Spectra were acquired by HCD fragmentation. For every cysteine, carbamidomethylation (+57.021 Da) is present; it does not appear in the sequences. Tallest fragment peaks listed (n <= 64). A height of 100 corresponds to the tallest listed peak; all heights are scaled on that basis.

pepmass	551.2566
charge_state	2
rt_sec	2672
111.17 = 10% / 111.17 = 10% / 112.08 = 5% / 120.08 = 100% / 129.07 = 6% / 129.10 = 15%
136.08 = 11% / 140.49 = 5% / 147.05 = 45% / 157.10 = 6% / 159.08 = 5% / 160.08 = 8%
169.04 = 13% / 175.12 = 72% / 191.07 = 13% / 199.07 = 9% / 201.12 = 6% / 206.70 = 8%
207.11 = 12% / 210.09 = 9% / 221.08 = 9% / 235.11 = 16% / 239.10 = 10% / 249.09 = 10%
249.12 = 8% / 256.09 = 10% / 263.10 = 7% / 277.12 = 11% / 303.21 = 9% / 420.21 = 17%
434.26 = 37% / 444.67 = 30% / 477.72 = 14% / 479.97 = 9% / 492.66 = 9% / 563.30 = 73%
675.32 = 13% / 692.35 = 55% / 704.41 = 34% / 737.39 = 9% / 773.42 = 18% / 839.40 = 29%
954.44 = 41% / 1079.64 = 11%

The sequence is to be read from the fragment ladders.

The precursor has m/z 551.2566 and charge 2+, which gives a neutral mass of 1100.499 Da.

With water plus a proton (19.018) as the starting point, the y ladder from the C-terminus reads:
y1 175.12: +156.10 = R
y2 303.21: +128.09 = K
y3 434.26: +131.05 = M
y4 563.30: +129.04 = E
y5 692.35: +129.05 = E
y6 839.40: +147.05 = F
y7 954.44: +115.04 = D
Last y ion to MH+: 147.07 = F

Matched to FDFEEMKR, 1100.496 Da calc.

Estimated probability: 99%
Fragment ions: 175.12 is y1, 303.21 is y2, 434.26 is y3, 563.30 is y4, 692.35 is y5, 839.40 is y6, 420.21 is y6++, 954.44 is y7, 477.72 is y7++, 263.10 is b2, 675.32 is y5-NH3, 235.11 is a2, 249.12 is int. FE-CO, 277.12 is int. FE, 120.08 is imm. F